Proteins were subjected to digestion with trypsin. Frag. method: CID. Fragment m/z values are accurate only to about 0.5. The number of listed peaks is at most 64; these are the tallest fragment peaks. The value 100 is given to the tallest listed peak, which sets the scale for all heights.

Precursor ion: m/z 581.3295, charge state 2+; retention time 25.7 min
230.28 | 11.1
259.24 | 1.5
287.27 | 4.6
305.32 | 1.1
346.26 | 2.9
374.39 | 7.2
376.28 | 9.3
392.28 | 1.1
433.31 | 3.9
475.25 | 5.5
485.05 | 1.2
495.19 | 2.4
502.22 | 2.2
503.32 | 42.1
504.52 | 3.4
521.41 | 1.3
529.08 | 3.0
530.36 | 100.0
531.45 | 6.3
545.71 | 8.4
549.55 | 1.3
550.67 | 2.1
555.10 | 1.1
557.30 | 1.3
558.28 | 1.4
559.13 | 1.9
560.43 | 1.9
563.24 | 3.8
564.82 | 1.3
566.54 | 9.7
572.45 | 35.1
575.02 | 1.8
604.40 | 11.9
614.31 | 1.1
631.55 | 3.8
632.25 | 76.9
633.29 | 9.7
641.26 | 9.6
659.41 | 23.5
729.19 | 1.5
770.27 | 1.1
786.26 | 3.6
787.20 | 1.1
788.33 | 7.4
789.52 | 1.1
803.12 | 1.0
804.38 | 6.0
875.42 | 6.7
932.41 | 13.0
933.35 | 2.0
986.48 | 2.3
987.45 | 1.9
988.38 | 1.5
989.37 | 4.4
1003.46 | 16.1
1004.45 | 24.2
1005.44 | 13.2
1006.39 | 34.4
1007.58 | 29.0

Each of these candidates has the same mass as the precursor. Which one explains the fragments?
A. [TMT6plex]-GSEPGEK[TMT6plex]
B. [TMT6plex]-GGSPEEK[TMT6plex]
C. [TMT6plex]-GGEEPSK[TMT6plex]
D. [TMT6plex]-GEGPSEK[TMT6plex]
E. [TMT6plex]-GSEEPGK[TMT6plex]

The answer is [TMT6plex]-GSEEPGK[TMT6plex], option E. b and y ion matches: 8 for A, 4 for B, 5 for C, 4 for D and 12 for E.

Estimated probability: 0.99
Fragment annotation: 530.36 (y3); 632.25 (b4); 503.32 (b3); 572.45 (precursor-H2O 2+); 659.41 (y4); 604.40 (a4); 633.29 (b4 isotope); 641.26 (y4-H2O); 376.28 (y1); 788.33 (y5); 374.39 (b2); 875.42 (y6); 531.45 (y3 isotope); 475.25 (a3); 287.27 (b1); 433.31 (y2); 786.26 (b6); 346.26 (a2); 789.52 (y5 isotope); 787.20 (b6 isotope)